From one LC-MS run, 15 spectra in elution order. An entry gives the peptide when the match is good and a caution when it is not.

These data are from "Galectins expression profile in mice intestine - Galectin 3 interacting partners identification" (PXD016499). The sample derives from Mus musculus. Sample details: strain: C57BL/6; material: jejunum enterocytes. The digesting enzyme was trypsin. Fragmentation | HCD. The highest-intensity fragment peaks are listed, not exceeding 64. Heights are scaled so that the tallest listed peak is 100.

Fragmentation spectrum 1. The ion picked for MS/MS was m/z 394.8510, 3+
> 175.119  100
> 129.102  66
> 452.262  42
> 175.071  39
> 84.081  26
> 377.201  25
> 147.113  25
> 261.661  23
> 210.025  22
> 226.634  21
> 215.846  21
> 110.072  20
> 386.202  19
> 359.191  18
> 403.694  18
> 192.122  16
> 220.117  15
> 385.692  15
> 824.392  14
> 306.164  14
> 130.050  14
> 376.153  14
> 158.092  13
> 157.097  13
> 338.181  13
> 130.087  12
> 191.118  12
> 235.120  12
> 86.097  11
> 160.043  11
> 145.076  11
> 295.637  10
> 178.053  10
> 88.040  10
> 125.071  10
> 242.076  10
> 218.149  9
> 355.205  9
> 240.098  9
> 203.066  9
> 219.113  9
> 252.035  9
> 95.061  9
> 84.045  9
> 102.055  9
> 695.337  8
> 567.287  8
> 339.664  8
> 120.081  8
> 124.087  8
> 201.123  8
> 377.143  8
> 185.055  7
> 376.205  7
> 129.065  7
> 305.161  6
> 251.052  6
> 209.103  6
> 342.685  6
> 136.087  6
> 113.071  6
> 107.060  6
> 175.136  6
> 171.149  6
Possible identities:
  DSGVEQDPHAK - confident, 99%
Marked peaks: imm. E-H2O at 84.045, imm. K-NH3 at 84.081, a(1) at 88.040, imm. E at 102.055, imm. H at 110.072, y(1)-H2O at 129.102, y(1)-NH3 at 130.087, y(1) at 147.113, a(2) at 175.071, b(2)-H2O at 185.055, y(2)-NH3 at 201.123, b(2) at 203.066, y(2) at 218.149, y(4) 2+ at 226.634, b(3)-H2O at 242.076, y(3)-NH3 at 338.181, y(6)-NH3 2+ at 339.664, y(3) at 355.205, y(7)-H2O 2+ at 403.694, y(4) at 452.262, y(5) at 567.287, y(6) at 695.337, y(7) at 824.392

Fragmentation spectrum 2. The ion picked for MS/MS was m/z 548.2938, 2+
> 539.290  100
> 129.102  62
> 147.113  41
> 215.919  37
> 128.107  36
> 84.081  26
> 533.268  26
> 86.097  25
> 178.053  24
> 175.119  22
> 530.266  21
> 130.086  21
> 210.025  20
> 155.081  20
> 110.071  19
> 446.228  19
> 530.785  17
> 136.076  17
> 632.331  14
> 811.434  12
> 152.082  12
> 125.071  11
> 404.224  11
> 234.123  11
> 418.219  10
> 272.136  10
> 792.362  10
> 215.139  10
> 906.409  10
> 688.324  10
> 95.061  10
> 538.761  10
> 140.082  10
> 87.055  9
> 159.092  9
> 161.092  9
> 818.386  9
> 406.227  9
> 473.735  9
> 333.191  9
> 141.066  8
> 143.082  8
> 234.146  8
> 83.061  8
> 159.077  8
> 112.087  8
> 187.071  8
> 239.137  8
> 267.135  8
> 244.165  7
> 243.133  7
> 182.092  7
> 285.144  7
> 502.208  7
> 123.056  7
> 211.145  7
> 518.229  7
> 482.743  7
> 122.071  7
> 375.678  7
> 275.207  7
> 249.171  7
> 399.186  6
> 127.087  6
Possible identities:
  [Acetyl]-IENHEGVKK - fairly confident, 85%
  other - doubtful, 15%
Marked peaks: imm. K-NH3 at 84.081, imm. L/I at 86.097, imm. N at 87.055, imm. H at 110.071, a(1) at 128.107, y(1)-H2O at 129.102, y(1)-NH3 at 130.086, y(1) at 147.113, b(2)-H2O at 267.135, y(2) at 275.207, b(2) at 285.144, b(3) at 399.186, y(7) 2+ at 406.227, b(4)-H2O at 518.229, parent-H2O 2+ at 539.290, y(7) at 811.434

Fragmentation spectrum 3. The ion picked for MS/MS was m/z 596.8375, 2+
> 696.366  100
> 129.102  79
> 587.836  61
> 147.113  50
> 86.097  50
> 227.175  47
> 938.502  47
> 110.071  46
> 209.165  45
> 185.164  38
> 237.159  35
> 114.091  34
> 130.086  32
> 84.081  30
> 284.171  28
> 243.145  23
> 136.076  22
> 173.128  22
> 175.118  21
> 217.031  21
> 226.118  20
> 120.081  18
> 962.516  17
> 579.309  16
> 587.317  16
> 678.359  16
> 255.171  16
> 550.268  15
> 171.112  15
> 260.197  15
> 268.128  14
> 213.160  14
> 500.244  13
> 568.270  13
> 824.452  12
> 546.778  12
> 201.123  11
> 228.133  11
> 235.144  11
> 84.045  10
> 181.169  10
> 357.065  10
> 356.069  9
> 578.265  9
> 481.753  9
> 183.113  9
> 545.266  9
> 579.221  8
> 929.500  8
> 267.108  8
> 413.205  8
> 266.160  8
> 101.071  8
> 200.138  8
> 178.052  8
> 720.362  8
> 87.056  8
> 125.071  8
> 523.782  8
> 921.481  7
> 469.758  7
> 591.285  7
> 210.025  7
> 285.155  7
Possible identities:
  [Acetyl]-VINKPVSEHK - fairly confident, 85%
  other - doubtful, 15%
Marked peaks: imm. E-H2O at 84.045, imm. K-NH3 at 84.081, imm. L/I at 86.097, imm. N at 87.056, imm. H at 110.071, a(1) at 114.091, y(1)-H2O at 129.102, y(1)-NH3 at 130.086, y(1) at 147.113, internal IN-CO at 200.138, a(2) at 227.175, internal IN at 228.133, b(2)-H2O at 237.159, internal NK at 243.145, b(2) at 255.171, y(2)-H2O at 266.160, internal EH at 267.108, y(2) at 284.171, y(8) 2+ at 469.758, y(4) at 500.244, b(9) 2+ at 523.782, parent-H2O 2+ at 587.836, y(6)-H2O at 678.359, y(6) at 696.366, y(7) at 824.452, y(8)-NH3 at 921.481, y(8) at 938.502

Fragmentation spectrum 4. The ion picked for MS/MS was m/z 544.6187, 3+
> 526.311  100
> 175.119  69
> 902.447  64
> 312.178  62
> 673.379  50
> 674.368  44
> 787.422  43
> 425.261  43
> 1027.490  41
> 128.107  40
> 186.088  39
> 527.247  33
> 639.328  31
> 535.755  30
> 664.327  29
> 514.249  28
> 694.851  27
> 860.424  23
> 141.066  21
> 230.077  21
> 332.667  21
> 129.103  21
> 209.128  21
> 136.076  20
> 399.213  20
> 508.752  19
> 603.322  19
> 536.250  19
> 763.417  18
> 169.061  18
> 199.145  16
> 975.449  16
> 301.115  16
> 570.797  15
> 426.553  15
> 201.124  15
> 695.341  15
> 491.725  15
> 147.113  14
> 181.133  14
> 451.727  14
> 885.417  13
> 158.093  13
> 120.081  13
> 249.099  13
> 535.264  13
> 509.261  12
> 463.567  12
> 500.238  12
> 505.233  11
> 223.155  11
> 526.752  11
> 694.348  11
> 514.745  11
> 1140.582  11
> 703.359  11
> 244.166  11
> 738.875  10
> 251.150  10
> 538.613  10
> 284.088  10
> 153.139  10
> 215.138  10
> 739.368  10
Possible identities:
  [Acetyl]-LAQHITYVHQHSR - fairly confident, 85%
  other - doubtful, 15%
Marked peaks: a(1) at 128.107, imm. Y at 136.076, y(1)-NH3 at 158.093, y(1) at 175.119, a(2) at 199.145, b(2)-H2O at 209.128, y(5) 2+ at 332.667, y(3) at 399.213, y(10) 3+ at 426.553, y(4)-H2O at 509.261, y(8) 2+ at 514.249, parent-H2O 3+ at 538.613, y(9) 2+ at 570.797, y(10) 2+ at 639.328, y(5) at 664.327, y(11)-H2O 2+ at 694.348, y(11)-NH3 2+ at 694.851, y(11) 2+ at 703.359, y(12) 2+ at 738.875, y(8) at 1027.490, y(9) at 1140.582

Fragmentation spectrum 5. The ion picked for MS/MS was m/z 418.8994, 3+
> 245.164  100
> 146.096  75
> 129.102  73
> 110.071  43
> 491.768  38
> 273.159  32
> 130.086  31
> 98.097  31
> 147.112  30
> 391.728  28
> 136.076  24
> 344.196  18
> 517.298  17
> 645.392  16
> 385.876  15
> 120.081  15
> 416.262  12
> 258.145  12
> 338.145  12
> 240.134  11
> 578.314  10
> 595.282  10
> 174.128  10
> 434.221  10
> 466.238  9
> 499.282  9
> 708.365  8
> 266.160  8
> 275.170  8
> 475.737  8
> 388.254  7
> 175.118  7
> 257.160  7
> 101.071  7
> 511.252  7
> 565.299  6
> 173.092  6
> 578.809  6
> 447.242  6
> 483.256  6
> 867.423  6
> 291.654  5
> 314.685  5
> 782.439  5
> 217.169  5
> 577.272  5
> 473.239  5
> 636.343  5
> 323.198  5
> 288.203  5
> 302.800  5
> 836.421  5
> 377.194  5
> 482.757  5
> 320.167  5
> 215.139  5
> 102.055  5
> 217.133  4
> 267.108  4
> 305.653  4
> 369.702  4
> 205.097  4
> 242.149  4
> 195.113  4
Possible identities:
  [Delta:H(2)C(2)]-VFAEHKEIQK - fairly confident, 85%
  other - doubtful, 15%
Marked peaks: a(1) at 98.097, imm. Q at 101.071, imm. E at 102.055, imm. H at 110.071, imm. F at 120.081, y(1)-H2O at 129.102, y(1)-NH3 at 130.086, y(1) at 147.112, internal IQ at 242.149, a(2) at 245.164, y(2)-H2O at 257.160, y(2)-NH3 at 258.145, internal HK at 266.160, internal EH at 267.108, b(2) at 273.159, y(2) at 275.170, b(5) 2+ at 305.653, y(5)-NH3 2+ at 314.685, y(5) 2+ at 323.198, internal AEH at 338.145, b(3) at 344.196, b(6) 2+ at 369.702, y(3) at 388.254, y(6) 2+ at 391.728, b(7) 2+ at 434.221, y(7)-H2O 2+ at 447.242, internal AEHK at 466.238, b(4) at 473.239, y(8)-H2O 2+ at 482.757, y(8)-NH3 2+ at 483.256, y(8) 2+ at 491.768, y(4)-H2O at 499.282, y(4) at 517.298, y(9) 2+ at 565.299, y(5) at 645.392, y(6) at 782.439, b(7) at 867.423

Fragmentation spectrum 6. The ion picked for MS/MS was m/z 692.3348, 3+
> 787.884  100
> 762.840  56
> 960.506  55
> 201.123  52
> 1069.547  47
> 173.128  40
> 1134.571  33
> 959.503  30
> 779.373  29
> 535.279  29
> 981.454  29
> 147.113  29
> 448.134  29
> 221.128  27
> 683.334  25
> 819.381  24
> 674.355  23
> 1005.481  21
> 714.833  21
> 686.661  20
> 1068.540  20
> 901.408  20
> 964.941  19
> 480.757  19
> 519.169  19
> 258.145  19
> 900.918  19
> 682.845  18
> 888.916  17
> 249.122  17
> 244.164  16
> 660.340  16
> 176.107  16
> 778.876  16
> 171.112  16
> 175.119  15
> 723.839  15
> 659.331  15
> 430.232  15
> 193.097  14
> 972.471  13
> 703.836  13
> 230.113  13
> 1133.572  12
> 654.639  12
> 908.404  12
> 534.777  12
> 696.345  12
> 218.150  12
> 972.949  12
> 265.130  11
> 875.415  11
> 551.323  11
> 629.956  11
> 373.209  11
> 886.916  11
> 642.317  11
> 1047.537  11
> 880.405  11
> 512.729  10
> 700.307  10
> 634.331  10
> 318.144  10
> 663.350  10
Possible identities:
  LGQSDPAPLQHQVDIYQK plus a calcium ion in place of two protons (+37.947 Da), site not determined - fairly confident, 90%
Marked peaks: y(1) at 147.113, b(2) at 171.112, y(2)-NH3 at 258.145, y(4) at 551.323, y(17) 3+ at 654.639, parent-NH3 3+ at 686.661, y(11) 2+ at 703.836, b(14) 2+ at 762.840, y(13)-H2O 2+ at 778.876, y(13)-NH3 2+ at 779.373, y(13) 2+ at 787.884, b(15) 2+ at 819.381, y(15)-NH3 2+ at 880.405, y(15) 2+ at 888.916, b(16) 2+ at 900.918, b(17) 2+ at 964.941, y(17)-NH3 2+ at 972.949, y(17) 2+ at 981.454

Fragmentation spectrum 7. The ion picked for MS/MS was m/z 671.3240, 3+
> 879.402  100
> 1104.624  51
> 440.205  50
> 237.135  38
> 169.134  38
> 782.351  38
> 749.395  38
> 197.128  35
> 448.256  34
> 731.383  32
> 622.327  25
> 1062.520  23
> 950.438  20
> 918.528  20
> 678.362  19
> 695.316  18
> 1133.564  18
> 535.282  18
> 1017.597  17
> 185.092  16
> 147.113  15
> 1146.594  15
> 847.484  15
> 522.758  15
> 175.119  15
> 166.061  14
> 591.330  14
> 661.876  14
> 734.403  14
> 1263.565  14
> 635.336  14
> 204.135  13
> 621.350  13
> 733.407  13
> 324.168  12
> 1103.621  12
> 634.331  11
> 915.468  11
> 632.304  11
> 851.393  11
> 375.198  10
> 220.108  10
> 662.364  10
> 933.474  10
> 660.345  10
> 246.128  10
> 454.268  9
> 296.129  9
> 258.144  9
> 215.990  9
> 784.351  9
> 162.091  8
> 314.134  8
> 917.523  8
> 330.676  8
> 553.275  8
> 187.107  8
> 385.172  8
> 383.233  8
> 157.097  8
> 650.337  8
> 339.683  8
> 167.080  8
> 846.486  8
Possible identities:
  [Delta:H(2)C(2)]-VASVAHSAPSEAPSC[Carbamidomethyl]SPFGK - fairly confident, 85%
  other - doubtful, 15%
Marked peaks: y(1) at 147.113, internal PS-CO at 157.097, internal PS-H2O at 167.080, a(2) at 169.134, internal PS at 185.092, y(2)-NH3 at 187.107, b(2) at 197.128, y(2) at 204.135, internal ASV at 258.144, internal PSE at 314.134, b(7)-H2O 2+ at 330.676, b(7) 2+ at 339.683, b(8) 2+ at 375.198, b(4) at 383.233, internal APSE at 385.172, y(8) 2+ at 440.205, y(4) at 448.256, b(5) at 454.268, b(11)-H2O 2+ at 522.758, y(5) at 535.282, b(6) at 591.330, b(7)-H2O at 660.345, b(7) at 678.362, y(6) at 695.316, b(8)-H2O at 731.383, b(8) at 749.395, y(7) at 782.351, y(8) at 879.402, b(10)-H2O at 915.468, b(10) at 933.474, y(9) at 950.438, b(11) at 1062.520, b(12) at 1133.564, y(12) at 1263.565

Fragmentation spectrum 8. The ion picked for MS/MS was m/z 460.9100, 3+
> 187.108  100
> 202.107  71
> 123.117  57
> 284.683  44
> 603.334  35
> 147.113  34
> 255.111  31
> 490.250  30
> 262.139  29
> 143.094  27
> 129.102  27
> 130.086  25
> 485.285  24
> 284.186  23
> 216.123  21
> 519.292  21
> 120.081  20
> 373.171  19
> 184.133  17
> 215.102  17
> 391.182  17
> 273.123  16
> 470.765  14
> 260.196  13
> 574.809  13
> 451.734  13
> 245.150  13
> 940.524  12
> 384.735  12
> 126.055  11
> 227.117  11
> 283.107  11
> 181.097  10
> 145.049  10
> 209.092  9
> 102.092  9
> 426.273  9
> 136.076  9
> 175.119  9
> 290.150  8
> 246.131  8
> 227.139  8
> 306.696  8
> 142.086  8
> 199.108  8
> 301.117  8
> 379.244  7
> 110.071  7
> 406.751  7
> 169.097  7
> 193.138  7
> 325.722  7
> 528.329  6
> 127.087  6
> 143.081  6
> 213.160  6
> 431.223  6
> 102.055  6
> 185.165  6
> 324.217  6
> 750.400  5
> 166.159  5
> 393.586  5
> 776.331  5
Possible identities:
  DVEPPEH[Carbamidomethyl]FILK - tentative, 50%
  DVEPPE[Carbamidomethyl]HFILK - doubtful, 25%
  other - doubtful, 25%
Marked peaks for the first candidate: imm. E at 102.055, imm. H at 110.071, imm. F at 120.081, y(1)-H2O at 129.102, y(1)-NH3 at 130.086, y(1) at 147.113, a(2) at 187.108, b(2) at 215.102, y(2) at 260.196, y(7) 2+ at 470.765, y(8) 2+ at 519.292, y(9)-H2O 2+ at 574.809, y(7) at 940.524

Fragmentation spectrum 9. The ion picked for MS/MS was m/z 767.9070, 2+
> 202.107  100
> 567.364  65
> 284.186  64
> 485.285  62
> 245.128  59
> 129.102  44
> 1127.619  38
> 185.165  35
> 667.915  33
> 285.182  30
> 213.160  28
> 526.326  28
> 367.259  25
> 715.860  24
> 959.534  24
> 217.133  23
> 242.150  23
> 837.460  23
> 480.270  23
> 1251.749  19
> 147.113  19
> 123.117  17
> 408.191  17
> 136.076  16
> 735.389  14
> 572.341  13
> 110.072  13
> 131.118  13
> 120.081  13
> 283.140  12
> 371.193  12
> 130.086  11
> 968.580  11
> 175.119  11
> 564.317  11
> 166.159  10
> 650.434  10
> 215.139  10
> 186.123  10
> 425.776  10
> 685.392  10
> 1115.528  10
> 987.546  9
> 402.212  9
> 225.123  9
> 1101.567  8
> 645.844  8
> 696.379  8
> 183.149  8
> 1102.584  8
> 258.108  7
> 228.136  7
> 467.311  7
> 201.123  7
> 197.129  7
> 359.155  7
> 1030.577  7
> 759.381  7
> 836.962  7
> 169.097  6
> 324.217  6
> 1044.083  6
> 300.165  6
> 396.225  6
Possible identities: unassigned

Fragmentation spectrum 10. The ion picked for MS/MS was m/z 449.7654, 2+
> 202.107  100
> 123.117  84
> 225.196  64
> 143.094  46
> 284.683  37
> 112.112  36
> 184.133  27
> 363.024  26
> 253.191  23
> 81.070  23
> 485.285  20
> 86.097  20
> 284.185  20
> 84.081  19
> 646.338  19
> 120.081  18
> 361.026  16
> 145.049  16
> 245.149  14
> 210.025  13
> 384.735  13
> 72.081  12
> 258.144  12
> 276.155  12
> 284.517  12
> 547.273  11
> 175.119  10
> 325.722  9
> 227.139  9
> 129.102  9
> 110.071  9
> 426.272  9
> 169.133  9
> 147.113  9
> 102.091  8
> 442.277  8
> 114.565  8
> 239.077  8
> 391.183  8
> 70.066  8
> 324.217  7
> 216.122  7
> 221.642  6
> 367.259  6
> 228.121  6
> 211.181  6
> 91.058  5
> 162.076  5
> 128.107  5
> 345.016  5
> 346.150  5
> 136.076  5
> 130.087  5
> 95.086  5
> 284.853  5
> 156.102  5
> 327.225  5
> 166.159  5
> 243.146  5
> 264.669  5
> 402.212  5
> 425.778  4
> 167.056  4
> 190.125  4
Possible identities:
  [Delta:H(2)C(2)]-LLVGVDEK - leaning, 70%
  other - doubtful, 30%
Marked peaks: imm. V at 72.081, imm. K-NH3 at 84.081, imm. L/I at 86.097, a(1) at 112.112, y(1)-H2O at 129.102, y(1)-NH3 at 130.087, y(1) at 147.113, a(2) at 225.196, b(2) at 253.191, y(2)-H2O at 258.144, y(2) at 276.155, y(3) at 391.183, y(5) at 547.273, y(6) at 646.338

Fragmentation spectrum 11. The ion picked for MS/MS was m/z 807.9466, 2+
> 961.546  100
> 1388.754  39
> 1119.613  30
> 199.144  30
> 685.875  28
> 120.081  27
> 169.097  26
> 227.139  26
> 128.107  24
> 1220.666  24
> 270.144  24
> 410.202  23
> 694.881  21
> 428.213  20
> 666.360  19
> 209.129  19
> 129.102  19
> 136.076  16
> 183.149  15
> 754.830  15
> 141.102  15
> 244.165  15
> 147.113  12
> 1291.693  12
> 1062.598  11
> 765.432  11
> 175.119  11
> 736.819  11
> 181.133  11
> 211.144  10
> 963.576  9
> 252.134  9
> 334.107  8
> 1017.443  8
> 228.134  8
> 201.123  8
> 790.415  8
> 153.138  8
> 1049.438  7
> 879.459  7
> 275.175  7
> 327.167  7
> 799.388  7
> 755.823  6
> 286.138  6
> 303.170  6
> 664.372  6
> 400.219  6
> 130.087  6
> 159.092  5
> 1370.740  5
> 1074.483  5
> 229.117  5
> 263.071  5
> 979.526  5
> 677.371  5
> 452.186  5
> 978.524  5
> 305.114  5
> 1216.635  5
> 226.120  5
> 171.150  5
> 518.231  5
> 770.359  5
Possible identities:
  [Acetyl]-LAPATGTPVVGGLTYR - fairly confident, 85%
  other - doubtful, 15%
Marked peaks: a(1) at 128.107, imm. Y at 136.076, internal AP-CO at 141.102, internal AP at 169.097, y(1) at 175.119, a(2) at 199.144, b(2)-H2O at 209.129, b(2) at 227.139, internal GGL at 228.134, internal PAT-H2O at 252.134, internal PAT at 270.144, internal PATG at 327.167, internal PATGT at 428.213, y(6) at 666.360, y(14)-H2O 2+ at 685.875, y(14) 2+ at 694.881, y(7) at 765.432, y(9) at 961.546, y(10) at 1062.598, y(11) at 1119.613, y(12) at 1220.666, y(13) at 1291.693, y(14)-H2O at 1370.740, y(14) at 1388.754

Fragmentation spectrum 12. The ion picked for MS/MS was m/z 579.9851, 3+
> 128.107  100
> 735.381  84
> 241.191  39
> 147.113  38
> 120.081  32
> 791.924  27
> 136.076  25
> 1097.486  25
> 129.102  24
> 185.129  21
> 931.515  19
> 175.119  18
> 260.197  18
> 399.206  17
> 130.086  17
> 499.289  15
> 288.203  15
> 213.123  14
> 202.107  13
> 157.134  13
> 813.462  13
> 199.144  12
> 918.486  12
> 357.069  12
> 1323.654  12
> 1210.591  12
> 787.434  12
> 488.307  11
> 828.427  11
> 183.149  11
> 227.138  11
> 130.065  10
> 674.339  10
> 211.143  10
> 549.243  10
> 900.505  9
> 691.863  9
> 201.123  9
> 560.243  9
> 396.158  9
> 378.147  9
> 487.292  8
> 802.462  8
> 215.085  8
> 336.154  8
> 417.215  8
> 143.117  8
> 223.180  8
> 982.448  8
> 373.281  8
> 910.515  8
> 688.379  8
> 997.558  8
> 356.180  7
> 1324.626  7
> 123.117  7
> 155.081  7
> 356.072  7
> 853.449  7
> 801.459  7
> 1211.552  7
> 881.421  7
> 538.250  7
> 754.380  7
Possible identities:
  [Acetyl]-LLSSDRNPPIDDLIK - fairly confident, 90%
Marked peaks: a(1) at 128.107, y(1)-H2O at 129.102, y(1)-NH3 at 130.086, y(1) at 147.113, internal PI-CO at 183.149, internal LS at 201.123, internal PI at 211.143, a(2) at 241.191, y(2) at 260.197, y(3) at 373.281, y(4) at 488.307, internal PPIDD at 538.250, y(12) 2+ at 691.863, y(13) 2+ at 735.381, y(14) 2+ at 791.924, y(7) at 813.462, b(7) at 828.427, y(8) at 910.515

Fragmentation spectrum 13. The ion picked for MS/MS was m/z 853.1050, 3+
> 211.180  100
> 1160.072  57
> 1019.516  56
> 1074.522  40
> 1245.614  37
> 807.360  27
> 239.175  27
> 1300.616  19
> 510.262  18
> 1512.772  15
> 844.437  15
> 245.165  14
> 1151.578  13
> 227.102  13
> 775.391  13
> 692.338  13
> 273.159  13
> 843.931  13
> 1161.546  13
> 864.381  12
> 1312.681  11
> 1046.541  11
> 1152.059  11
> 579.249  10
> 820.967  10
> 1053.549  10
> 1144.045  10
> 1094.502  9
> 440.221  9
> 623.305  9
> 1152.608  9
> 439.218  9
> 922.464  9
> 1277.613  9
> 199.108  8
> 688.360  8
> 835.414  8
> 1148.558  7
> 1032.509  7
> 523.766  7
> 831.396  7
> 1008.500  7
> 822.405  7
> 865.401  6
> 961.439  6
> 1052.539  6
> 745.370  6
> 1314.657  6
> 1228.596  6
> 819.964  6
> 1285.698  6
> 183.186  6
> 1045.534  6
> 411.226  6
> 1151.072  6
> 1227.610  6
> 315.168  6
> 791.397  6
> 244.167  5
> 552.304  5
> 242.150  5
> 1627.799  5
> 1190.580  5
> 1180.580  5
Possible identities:
  [Delta:H(2)C(2)]-VIPSQEHLDGPLPEPFSNGEIQK - doubtful, 35%
  other - leaning, 65%
Marked peaks: internal PE-CO at 199.108, a(2) at 211.180, internal PE at 227.102, b(2) at 239.175, internal IQ at 242.150, y(9) 2+ at 510.262, internal PSQEH at 579.249, y(11) 2+ at 623.305, y(6) at 688.360, internal PSQEHL at 692.338, y(7) at 775.391, y(8) at 922.464, y(9) at 1019.516, b(9) at 1045.534, y(10) at 1148.558, y(21)-H2O 2+ at 1151.072, y(21)-H2O 2+ 13C at 1151.578, y(21) 2+ at 1160.072, y(11)-H2O at 1227.610, y(11)-NH3 at 1228.596, y(11) at 1245.614, b(12) at 1312.681, y(14) at 1512.772, y(15) at 1627.799

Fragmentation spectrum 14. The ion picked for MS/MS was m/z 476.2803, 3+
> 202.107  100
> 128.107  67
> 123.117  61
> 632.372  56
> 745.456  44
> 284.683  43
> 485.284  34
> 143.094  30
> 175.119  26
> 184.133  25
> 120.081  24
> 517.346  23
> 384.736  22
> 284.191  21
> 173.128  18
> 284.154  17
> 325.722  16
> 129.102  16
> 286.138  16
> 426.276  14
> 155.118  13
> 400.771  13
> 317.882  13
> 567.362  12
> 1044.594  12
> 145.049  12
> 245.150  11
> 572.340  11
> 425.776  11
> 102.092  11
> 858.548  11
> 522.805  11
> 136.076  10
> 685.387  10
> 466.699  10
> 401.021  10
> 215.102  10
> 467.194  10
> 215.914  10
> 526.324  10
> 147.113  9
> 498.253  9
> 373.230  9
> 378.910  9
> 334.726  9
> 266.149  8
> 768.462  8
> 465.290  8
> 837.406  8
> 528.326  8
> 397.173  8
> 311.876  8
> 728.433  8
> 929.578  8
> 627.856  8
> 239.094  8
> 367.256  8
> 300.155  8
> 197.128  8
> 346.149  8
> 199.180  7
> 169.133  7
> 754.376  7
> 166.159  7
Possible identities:
  [Acetyl]-LQVDALIDTIKR - fairly confident, 85%
  other - doubtful, 15%
Marked peaks: a(1) at 128.107, y(1) at 175.119, b(2)-H2O at 266.149, internal VDA at 286.138, internal DAL at 300.155, y(6) 2+ at 373.230, y(8) 2+ at 465.290, b(4) at 498.253, y(4) at 517.346, y(9) 2+ at 522.805, y(10) 2+ at 572.340, y(11)-NH3 2+ at 627.856, y(5) at 632.372, y(6)-NH3 at 728.433, y(6) at 745.456, y(8) at 929.578

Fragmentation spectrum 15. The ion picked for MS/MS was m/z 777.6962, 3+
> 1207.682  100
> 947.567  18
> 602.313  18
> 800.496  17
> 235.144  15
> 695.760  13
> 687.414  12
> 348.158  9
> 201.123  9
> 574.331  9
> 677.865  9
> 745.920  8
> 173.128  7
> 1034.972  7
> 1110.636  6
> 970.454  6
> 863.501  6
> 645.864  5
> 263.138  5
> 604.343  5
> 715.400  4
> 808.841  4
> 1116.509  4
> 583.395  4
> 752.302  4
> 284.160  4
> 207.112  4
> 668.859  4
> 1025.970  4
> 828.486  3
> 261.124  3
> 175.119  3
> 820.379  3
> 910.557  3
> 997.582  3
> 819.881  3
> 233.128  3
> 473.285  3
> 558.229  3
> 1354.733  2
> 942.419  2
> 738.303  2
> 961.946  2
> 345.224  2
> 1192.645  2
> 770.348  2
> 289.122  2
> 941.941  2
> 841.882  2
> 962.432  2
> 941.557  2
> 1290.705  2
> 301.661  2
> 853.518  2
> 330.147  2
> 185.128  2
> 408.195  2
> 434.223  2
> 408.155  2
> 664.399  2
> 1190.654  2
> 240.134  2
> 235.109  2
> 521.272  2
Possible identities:
  VYEGSILEADC[Carbamidomethyl]DILIPAASEK, carrying a calcium ion in place of two protons (+37.947 Da) at an undetermined site - fairly confident, 90%
Marked peaks: a(2) at 235.144, b(2) at 263.138, y(6) 2+ at 301.661, y(4) at 434.223, y(6) at 602.313, y(7) at 715.400, y(8) at 828.486, y(15) 2+ at 841.882, y(9) at 941.557, y(17) 2+ at 941.941, y(18)-NH3 2+ at 961.946, y(18) 2+ at 970.454, y(19)-H2O 2+ at 1025.970, y(19) 2+ at 1034.972, y(20) 2+ at 1116.509